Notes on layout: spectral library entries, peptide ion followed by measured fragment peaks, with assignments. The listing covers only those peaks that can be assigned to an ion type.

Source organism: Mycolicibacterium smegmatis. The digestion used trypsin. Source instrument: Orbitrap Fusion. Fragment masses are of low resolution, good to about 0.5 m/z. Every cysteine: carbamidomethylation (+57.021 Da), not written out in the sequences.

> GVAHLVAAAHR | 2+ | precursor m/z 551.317
- 129.1 / 19 <a2>
- 157.0 / 14 <b2>
- 175.1 / 30 <y1>
- 228.1 / 3 <b3>
- 295.2 / 5 <y2-NH3>
- 312.2 / 5 <y2>
- 337.2 / 29 <a4>
- 365.2 / 27 <b4>
- 383.3 / 6 <y3>
- 437.9 / 40 <y8^2>
- 454.2 / 13 <y4>
- 473.4 / 18 <y9^2>
- 478.3 / 26 <b5>
- 508.3 / 4 <y5-NH3>
- 525.3 / 42 <y5>
- 526.3 / 8 <y5 13C>
- 577.4 / 7 <b6>
- 607.3 / 8 <y6-NH3>
- 624.4 / 100 <y6>
- 625.3 / 21 <y6 13C>
- 648.5 / 3 <b7>
- 719.5 / 4 <b8>
- 720.4 / 7 <y7-NH3>
- 737.4 / 78 <y7>
- 738.4 / 17 <y7 13C>
- 790.4 / 3 <b9>
- 874.6 / 14 <y8>
- 875.5 / 5 <y8 13C>
- 945.5 / 7 <y9>
- 946.5 / 3 <y9 13C>
Reliability: firm

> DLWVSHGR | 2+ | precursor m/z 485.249
- 159.1 / 100 <W immonium>
- 175.1 / 9 <y1>
- 201.2 / 58 <a2>
- 215.1 / 3 <y2-NH3>
- 229.1 / 10 <b2>
- 232.1 / 8 <y2>
- 352.2 / 7 <y3-NH3>
- 369.3 / 10 <y3>
- 370.3 / 3 <y3 13C>
- 371.3 / 8 <y6^2>
- 415.2 / 9 <b3>
- 438.2 / 3 <y4-H2O>
- 439.3 / 6 <y4-NH3>
- 456.2 / 67 <y4>
- 457.2 / 10 <y4 13C>
- 537.3 / 3 <y5-H2O>
- 538.3 / 4 <y5-NH3>
- 555.3 / 63 <y5>
- 556.3 / 11 <y5 13C>
- 724.4 / 5 <y6-NH3>
- 725.4 / 2 <y6-NH3 13C>
- 741.4 / 35 <y6>
- 742.3 / 11 <y6 13C>
Reliability: firm

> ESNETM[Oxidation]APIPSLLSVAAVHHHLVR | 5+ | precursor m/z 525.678
- 175.2 / 42 <y1>
- 217.2 / 5 <b2>
- 274.3 / 16 <y2>
- 331.3 / 19 <y5^2 or b3>
- 387.3 / 18 <y3>
- 400.0 / 46 <y6^2>
- 449.5 / 20 <y7^2>
- 484.9 / 35 <y13^3 or y8^2>
- 520.5 / 100 <y9^2>
- 569.9 / 33 <y10^2>
- 613.4 / 43 <y11^2>
- 661.5 / 55 <y5>
- 670.2 / 33 <y12^2>
- 690.2 / 14 <b6-H2O>
- 700.5 / 13 <b13^2>
- 726.6 / 27 <y13^2>
- 770.1 / 21 <y14^2>
- 779.3 / 12 <b7>
- 798.4 / 39 <y6>
- 799.4 / 24 <y6 13C>
- 818.7 / 38 <y15^2>
- 820.1 / 10 <b16-H2O^2>
- 880.6 / 7 <y7-NH3>
- 897.5 / 22 <y7>
- 898.4 / 14 <y7 13C>
- 968.5 / 10 <y8>
- 969.6 / 7 <y8 13C>
- 1039.6 / 23 <y9>
- 1040.7 / 17 <y9 13C>
- 1225.8 / 21 <y11 or b23^2>
Reliability: firm

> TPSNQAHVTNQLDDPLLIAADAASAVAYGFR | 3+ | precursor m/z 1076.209
- 136.1 / 38 <Y immonium>
- 157.1 / 23 <y1-H2O>
- 171.1 / 23 <a2>
- 175.1 / 69 <y1>
- 199.2 / 60 <b2>
- 258.1 / 34 <a3>
- 542.3 / 79 <y4>
- 581.3 / 39 <b6-H2O>
- 613.4 / 36 <y5>
- 761.4 / 94 <b14^2>
- 783.5 / 49 <y7>
- 810.2 / 67 <b15^2>
- 866.7 / 37 <b16^2>
- 870.4 / 72 <y8>
- 914.2 / 37 <b17-H2O^2>
- 936.5 / 40 <b9>
- 941.6 / 72 <y9>
- 942.6 / 45 <y9 13C>
- 1012.5 / 73 <y10>
- 1127.6 / 84 <y11>
- 1128.5 / 60 <y11 13C>
- 1198.6 / 95 <y12>
- 1199.7 / 38 <y12 13C>
- 1269.7 / 100 <y13>
- 1382.7 / 59 <y14>
- 1383.8 / 27 <y14 13C>
Reliability: firm

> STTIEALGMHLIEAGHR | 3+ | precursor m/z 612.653
- 157.1 / 34 <y1-H2O>
- 171.1 / 50 <b2-H2O>
- 175.2 / 96 <y1>
- 185.1 / 32 <y3^2>
- 189.2 / 28 <b2>
- 440.3 / 36 <y4>
- 466.8 / 64 <y8^2>
- 561.0 / 51 <y10^2>
- 569.3 / 24 <y5>
- 617.4 / 39 <y11^2>
- 652.8 / 43 <y12^2>
- 682.4 / 38 <y6>
- 683.2 / 20 <y6 13C>
- 717.5 / 100 <y13^2>
- 795.5 / 44 <y7>
- 796.5 / 18 <y7 13C>
- 824.5 / 14 <y15^2>
- 932.5 / 40 <y8>
- 933.6 / 27 <y8 13C>
- 1120.6 / 30 <y10>
- 1121.6 / 13 <y10 13C>
Reliability: firm